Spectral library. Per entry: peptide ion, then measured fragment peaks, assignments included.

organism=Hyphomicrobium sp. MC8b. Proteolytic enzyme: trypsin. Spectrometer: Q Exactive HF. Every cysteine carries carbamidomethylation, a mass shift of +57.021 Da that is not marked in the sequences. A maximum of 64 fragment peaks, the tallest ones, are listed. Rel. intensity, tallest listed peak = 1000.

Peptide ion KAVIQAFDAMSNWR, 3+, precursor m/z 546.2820
120.08=1000 [immonium F]
127.09=70
129.07=34
129.10=328
130.07=34
130.09=62
136.08=31
141.10=26 [b3-H2O^2]
143.12=25
147.11=74
155.12=64
157.13=32
158.09=69 [y1-NH3]
159.08=39
159.09=132 [immonium W]
169.10=26
175.09=33
175.12=262 [y1]
177.10=24
185.09=36
185.13=82
191.12=28
195.11=57
200.14=27 [b2]
201.12=58
213.09=107
221.13=114
242.15=58 [internal-IQ]
249.12=62
263.10=69 [internal-FD]
270.68=25 [b5^2]
272.17=298
275.17=25
276.17=29
281.20=67 [b3-H2O]
298.14=27
299.21=68 [b3]
327.15=28
334.14=35 [internal-AFD]
344.17=120 [y2-NH3]
361.20=28 [y2]
395.19=23
412.29=96 [b4]
429.32=60
441.19=23
458.22=63 [y3-NH3]
475.24=61 [y3]
478.26=31
480.28=24
481.28=61
508.27=27
523.29=28
540.35=62 [b5]
562.27=420 [y4]
611.39=159 [b6]
612.38=22
636.38=23
659.35=63
693.31=189 [y5]
764.35=196 [y6]
765.35=52
773.43=33
873.49=76 [b8]
879.38=131 [y7]
Probability correct: 0.99

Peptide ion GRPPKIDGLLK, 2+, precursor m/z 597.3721
84.08=779 [immonium K-NH3]
86.10=821 [immonium L/I]
115.09=94
129.10=1000 [y1-H2O]
130.09=526 [y1-NH3]
143.12=85
147.11=846 [y1]
175.12=94
185.09=79
197.10=875 [b2-NH3]
214.13=548 [b2]
240.13=80
260.20=455 [y2]
416.76=309
430.30=234 [y4]
453.78=603
533.32=115
551.32=122 [internal-PPKID]
649.41=103 [b6]
693.42=109
721.43=145
764.45=484 [b7]
821.46=153 [b8]
834.50=119
906.55=634 [a9]
934.54=497 [b9]
935.56=130
980.62=270 [y9]
1019.63=381 [a10]
1047.63=98 [b10]
Probability correct: 0.99